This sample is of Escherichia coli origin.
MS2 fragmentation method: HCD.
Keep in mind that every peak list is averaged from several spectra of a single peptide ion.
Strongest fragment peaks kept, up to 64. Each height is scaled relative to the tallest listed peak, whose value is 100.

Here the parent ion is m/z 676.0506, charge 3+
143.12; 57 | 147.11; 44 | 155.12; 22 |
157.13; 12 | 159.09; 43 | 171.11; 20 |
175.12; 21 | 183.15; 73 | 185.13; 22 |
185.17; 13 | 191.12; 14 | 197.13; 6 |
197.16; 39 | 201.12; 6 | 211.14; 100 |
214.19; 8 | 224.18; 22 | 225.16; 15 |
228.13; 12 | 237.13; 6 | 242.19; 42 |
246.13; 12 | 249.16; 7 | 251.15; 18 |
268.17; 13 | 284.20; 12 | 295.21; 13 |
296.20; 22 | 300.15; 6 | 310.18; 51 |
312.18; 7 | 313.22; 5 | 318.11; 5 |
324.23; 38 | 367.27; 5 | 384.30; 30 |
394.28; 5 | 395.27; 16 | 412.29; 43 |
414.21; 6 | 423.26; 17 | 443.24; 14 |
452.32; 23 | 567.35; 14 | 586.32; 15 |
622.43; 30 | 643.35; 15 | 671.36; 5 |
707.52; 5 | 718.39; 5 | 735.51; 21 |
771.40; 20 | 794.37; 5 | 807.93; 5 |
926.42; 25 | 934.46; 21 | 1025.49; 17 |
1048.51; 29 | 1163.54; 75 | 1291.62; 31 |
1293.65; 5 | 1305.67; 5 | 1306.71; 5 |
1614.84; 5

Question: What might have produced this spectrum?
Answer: KLAVPLIKN(deam)NYGQYLYK
Confidence in the match: fairly high, 90%
Alternative assignments: KLAVPLIKNN(deam)YGQYLYK (very low, 10%)

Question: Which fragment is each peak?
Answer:
143.12: int AV-CO
147.11: y1
157.13: int LA-CO
171.11: int AV
183.15: int PL-CO
185.13: int LA
197.13: int VP
211.14: int PL
214.19: a2
224.18: b2-H2O
225.16: b2-NH3
242.19: b2
268.17: int AVP
284.20: int LAV
295.21: b3-H2O
296.20: b3-NH3
310.18: y2
313.22: b3
324.23: int PLI
384.30: a4
394.28: b4-H2O
395.27: b4-NH3
412.29: b4
423.26: y3
452.32: int PLIK
567.35: int PLIKN(deam)
586.32: y4
622.43: b6
707.52: a7
735.51: b7
771.40: y6
807.93: y13^2
934.46: y7
1048.51: y8
1163.54: y9
1291.62: y10
1614.84: y13

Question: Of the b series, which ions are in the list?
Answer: b2, b3, b4, b6 and b7.

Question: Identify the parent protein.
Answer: Glucose-1-phosphate thymidylyltransferase 1 (rfbA, P37744), residues 271 to 287.

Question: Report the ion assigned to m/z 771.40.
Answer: At m/z 771.40: y6, corresponding to the last 6 residues (GQYLYK), charge 1+.